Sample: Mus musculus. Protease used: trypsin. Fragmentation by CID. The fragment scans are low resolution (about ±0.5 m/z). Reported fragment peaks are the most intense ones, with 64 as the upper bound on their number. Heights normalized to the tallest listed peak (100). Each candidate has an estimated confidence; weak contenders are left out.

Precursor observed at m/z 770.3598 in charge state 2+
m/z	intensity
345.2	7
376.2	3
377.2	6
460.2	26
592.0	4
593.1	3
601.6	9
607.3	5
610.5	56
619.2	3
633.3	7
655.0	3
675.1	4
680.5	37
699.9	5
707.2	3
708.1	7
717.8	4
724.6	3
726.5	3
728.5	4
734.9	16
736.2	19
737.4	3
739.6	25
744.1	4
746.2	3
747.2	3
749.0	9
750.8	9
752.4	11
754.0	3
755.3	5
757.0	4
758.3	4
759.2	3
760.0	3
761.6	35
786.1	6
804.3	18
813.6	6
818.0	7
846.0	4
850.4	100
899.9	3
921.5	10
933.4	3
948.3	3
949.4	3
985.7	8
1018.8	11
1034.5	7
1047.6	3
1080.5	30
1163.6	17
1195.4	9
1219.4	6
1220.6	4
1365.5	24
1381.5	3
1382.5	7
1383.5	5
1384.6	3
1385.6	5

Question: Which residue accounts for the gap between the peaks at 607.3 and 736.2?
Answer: The separation is 128.9, consistent with glutamate (E) at residue mass 129.0.

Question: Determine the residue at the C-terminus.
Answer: Residue: arginine (R).

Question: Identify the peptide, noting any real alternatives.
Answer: [TMT6plex]-DDFEGQLESDR
Match probability: 99%
Could also be: -

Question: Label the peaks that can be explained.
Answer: b1 345.2, y3 377.2, b2 460.2, b3 607.3, y5 619.2, b4 736.2, b4 iso1 737.4, y6 747.2, precursor-H2O(2+) 761.6, y7 804.3, b6 921.5, y8 933.4, b7 1034.5, y9 1080.5, b8 1163.6, y10 1195.4, b10 1365.5

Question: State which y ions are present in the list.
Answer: y3, y5, y6, y7, y8, y9 and y10.